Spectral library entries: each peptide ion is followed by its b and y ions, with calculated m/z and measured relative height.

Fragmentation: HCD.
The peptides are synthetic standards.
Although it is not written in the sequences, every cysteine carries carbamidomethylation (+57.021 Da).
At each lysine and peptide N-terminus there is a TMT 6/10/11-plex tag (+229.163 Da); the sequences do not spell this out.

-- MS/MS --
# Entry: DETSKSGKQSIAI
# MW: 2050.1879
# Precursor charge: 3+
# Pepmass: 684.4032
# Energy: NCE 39
1735.979; 74 <b10>
1032.625; 185 <y8>
1019.577; 55 <b5>
945.593; 148 <y7>
925.035; 55 <b11^2>
888.572; 55 <y6>
868.493; 259 <b10^2>
854.006; 278 <y12^2>
824.977; 130 <b9^2>
738.961; 222 <y10^2>
695.445; 55 <y9^2>
662.319; 185 <b4>
582.319; 111 <b7^2>
575.287; 259 <b3>
553.808; 167 <b6^2>
510.292; 259 <b5^2>
474.240; 574 <b2>
345.197; 999 <b1>
203.139; 167 <y2>
132.102; 111 <y1>

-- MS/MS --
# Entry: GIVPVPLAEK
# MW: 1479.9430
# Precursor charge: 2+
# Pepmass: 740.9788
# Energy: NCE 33
1194.766; 20 <y9>
1105.682; 40 <b9>
1081.682; 130 <y8>
982.613; 789 <y7>
976.639; 30 <b8>
905.602; 40 <b7>
885.561; 30 <y6>
786.492; 579 <y5>
695.465; 300 <b5>
689.440; 20 <y4>
596.397; 40 <b4>
576.355; 110 <y3>
541.345; 20 <y8^2>
505.318; 90 <y2>
499.344; 999 <b3>
400.276; 470 <b2>
393.750; 50 <y5^2>
376.276; 190 <y1>
287.192; 90 <b1>

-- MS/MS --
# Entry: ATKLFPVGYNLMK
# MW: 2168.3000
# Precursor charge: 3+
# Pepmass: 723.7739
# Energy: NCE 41
1549.914; 10 <b10>
1410.802; 20 <y10>
1297.718; 60 <y9>
1272.808; 20 <b8>
1215.786; 20 <b7>
1150.649; 300 <y8>
1116.718; 10 <b6>
1053.596; 80 <y7>
1019.665; 190 <b5>
954.528; 310 <y6>
935.057; 20 <y12^2>
897.507; 90 <y5>
884.533; 10 <y11^2>
872.597; 170 <b4>
832.003; 20 <b11^2>
775.461; 170 <b10^2>
759.513; 190 <b3>
734.443; 230 <y4>
718.439; 110 <b9^2>
636.908; 230 <b8^2>
620.400; 220 <y3>
608.397; 170 <b7^2>
558.863; 80 <b6^2>
510.336; 999 <b5^2>
507.316; 470 <y2>
436.802; 549 <b4^2>
402.255; 70 <b2>
380.260; 320 <b3^2>
376.276; 400 <y1>
301.207; 100 <b1>

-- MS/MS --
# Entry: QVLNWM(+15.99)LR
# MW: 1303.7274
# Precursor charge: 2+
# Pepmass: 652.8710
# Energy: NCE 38
1130.623; 20 <b7>
1017.539; 40 <b6>
947.513; 50 <y7>
870.503; 300 <b5>
848.445; 40 <y6>
735.361; 20 <y5>
684.424; 999 <b4>
570.381; 539 <b3>
457.297; 629 <b2>
358.229; 929 <b1>
288.203; 240 <y2>
175.119; 859 <y1>

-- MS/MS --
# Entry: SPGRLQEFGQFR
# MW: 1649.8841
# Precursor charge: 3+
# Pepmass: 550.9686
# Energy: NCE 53
1024.521; 40 <y8>
911.437; 50 <y7>
783.378; 80 <y6>
665.359; 30 <b10^2>
654.336; 190 <y5>
619.325; 20 <y10^2>
601.330; 20 <b9^2>
507.267; 170 <y4>
499.285; 150 <b7^2>
471.276; 220 <b3>
450.246; 40 <y3>
434.764; 100 <b6^2>
414.255; 20 <b2>
370.734; 30 <b5^2>
322.187; 160 <y2>
317.202; 999 <b1>
314.192; 160 <b4^2>
175.119; 709 <y1>

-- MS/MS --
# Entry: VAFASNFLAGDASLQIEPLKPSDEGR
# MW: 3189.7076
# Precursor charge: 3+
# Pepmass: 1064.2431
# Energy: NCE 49
1322.694; 10 <b11>
1227.689; 60 <y9>
1150.646; 20 <b9>
1079.609; 40 <b8>
1017.553; 20 <y7>
966.525; 230 <b7>
819.456; 839 <b6>
705.413; 420 <b5>
660.295; 210 <y6>
618.381; 589 <b4>
563.242; 20 <y5>
547.344; 869 <b3>
476.210; 40 <y4>
400.276; 999 <b2>
361.183; 500 <y3>
329.239; 909 <b1>
232.140; 330 <y2>
181.095; 20 <y3^2>
175.119; 260 <y1>

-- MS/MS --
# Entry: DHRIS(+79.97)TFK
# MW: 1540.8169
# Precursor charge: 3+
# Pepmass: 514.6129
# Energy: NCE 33
791.390; 30 <y4>
624.392; 180 <y3>
599.321; 280 <y7^2>
523.344; 100 <y2>
459.723; 20 <b5^2>
376.276; 170 <y1>
376.224; 70 <b4^2>
345.197; 999 <b1>
319.682; 220 <b3^2>

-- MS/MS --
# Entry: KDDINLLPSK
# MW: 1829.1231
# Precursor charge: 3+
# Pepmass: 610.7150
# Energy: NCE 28
1270.777; 10 <b7>
1013.656; 30 <y7>
900.572; 10 <y6>
786.529; 10 <y5>
673.445; 80 <y4>
635.892; 999 <b7^2>
579.350; 799 <b6^2>
564.845; 10 <y8^2>
560.361; 949 <y3>
522.808; 310 <b5^2>
465.787; 60 <b4^2>
463.308; 50 <y2>
409.245; 350 <b3^2>
376.276; 50 <y1>
351.731; 130 <b2^2>
337.226; 30 <y4^2>
280.684; 200 <y3^2>

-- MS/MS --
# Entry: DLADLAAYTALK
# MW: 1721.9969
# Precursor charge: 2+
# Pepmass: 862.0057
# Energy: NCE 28
1378.814; 90 <y11>
1347.736; 110 <b11>
1265.730; 120 <y10>
1234.652; 80 <b10>
1194.693; 160 <y9>
1163.615; 110 <b9>
1079.666; 599 <y8>
1062.567; 190 <b8>
966.582; 350 <y7>
899.504; 380 <b7>
895.545; 420 <y6>
828.466; 420 <b6>
824.508; 340 <y5>
757.429; 360 <b5>
661.445; 350 <y4>
644.345; 999 <b4>
560.397; 190 <y3>
529.318; 230 <b3>
489.360; 210 <y2>
458.281; 210 <b2>
376.276; 400 <y1>
345.197; 270 <b1>

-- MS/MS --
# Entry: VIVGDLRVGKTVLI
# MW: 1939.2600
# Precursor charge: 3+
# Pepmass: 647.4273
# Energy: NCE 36
958.650; 10 <y7>
826.524; 10 <b6>
806.522; 40 <y13^2>
749.980; 20 <y12^2>
713.440; 400 <b5>
614.421; 999 <y9^2>
598.413; 10 <b4>
557.879; 70 <y8^2>
541.391; 30 <b3>
491.816; 20 <b7^2>
442.323; 50 <b2>
329.239; 80 <b1>

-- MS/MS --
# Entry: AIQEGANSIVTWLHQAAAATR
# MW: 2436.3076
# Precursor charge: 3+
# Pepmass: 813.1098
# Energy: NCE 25
1225.644; 333 <y11>
939.507; 333 <b15^2>
938.517; 333 <y9>
825.433; 999 <y8>
688.374; 333 <y7>
413.220; 333 <y8^2>

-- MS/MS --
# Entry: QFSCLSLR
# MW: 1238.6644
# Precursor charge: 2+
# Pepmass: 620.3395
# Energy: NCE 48
952.476; 20 <b6>
882.450; 70 <y7>
865.444; 60 <b5>
752.360; 320 <b4>
735.382; 70 <y6>
648.350; 50 <y5>
592.329; 370 <b3>
505.297; 350 <b2>
488.319; 70 <y4>
375.235; 100 <y3>
358.229; 739 <b1>
288.203; 110 <y2>
175.119; 999 <y1>

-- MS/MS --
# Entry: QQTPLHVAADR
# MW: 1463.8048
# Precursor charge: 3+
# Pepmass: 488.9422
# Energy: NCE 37
979.532; 20 <y9>
878.484; 140 <y8>
797.472; 759 <b5>
781.432; 110 <y7>
684.388; 40 <b4>
668.347; 500 <y6>
645.854; 20 <b10^2>
588.340; 160 <b9^2>
587.335; 719 <b3>
552.822; 30 <b8^2>
531.289; 999 <y5>
517.303; 50 <b7^2>
486.287; 420 <b2>
467.769; 240 <b6^2>
439.746; 40 <y8^2>
432.220; 879 <y4>
391.219; 20 <y7^2>
361.183; 100 <y3>
358.229; 230 <b1>
334.677; 440 <y6^2>
175.119; 529 <y1>